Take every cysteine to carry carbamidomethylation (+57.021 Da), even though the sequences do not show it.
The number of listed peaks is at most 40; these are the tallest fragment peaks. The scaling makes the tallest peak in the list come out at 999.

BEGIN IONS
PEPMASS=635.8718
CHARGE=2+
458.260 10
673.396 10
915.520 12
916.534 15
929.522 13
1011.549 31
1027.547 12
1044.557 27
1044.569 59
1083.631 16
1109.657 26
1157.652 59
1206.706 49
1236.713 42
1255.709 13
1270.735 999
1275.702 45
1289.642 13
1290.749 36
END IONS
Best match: IIEELREQLK (confidence 0.90)
Mods: none; Formula: C56H99N15O18; Calculated mass: 1269.7293 Da; Matched intensity: 80%
Peak labels: {"y7 2+": 458.260, "y5": 673.396, "y7": 915.520, "b8": 1011.549, "y8-NH3": 1027.547, "y8": 1044.569, "y9": 1157.652, "parent": 1270.735}

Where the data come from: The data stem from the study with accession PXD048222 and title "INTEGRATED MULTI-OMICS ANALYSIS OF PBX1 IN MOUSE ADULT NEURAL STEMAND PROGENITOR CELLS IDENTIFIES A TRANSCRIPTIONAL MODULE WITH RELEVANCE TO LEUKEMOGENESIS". The analysed material came from Mus musculus. Proteins lysed in SDS/urea, reduced with TCEP, alkylated with iodoacetamide, digested on S-Trap micro columns with trypsin/Lys-C, desalted on C18 SPE; LC-MS/MS on timsTOF Pro 2; replicate 1 in one batch, replicates 2-3 in a second batch. For digestion, trypsin was used. The mass spectrometer was timsTOF Pro 2. The software merged each recognised isotope cluster into one peak at charge 1.